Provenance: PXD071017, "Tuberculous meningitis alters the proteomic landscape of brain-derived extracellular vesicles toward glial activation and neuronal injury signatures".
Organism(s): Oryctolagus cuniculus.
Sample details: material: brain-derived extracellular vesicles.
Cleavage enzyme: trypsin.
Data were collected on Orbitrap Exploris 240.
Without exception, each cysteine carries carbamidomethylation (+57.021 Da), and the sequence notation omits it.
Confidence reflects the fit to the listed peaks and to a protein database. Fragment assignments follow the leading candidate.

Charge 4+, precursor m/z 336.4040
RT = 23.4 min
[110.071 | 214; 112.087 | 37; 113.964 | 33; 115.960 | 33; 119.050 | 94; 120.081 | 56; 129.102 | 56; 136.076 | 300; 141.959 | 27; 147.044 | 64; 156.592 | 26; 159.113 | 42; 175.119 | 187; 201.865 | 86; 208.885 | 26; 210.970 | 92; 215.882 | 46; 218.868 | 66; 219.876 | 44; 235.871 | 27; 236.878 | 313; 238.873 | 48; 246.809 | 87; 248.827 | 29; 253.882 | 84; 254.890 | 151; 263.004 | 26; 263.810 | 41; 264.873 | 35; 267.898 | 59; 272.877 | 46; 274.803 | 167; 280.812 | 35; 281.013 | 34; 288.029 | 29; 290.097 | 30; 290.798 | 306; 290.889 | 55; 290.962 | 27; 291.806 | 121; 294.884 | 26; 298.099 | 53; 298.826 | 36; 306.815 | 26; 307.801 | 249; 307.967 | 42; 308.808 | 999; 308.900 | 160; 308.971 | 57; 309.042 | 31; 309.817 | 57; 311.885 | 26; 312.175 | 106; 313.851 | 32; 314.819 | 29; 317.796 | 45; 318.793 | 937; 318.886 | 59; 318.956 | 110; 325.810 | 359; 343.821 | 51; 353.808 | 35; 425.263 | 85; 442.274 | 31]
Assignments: 175.119 y(1) +R, 312.175 y(2) +H, 156.592 y(2)²⁺, 425.263 y(3) +L, 110.071 imm. H, 112.087 imm. R-NH3, 120.081 imm. F, 136.076 imm. Y
Top hit: CGYVFCMLHR
Confidence in the match: fair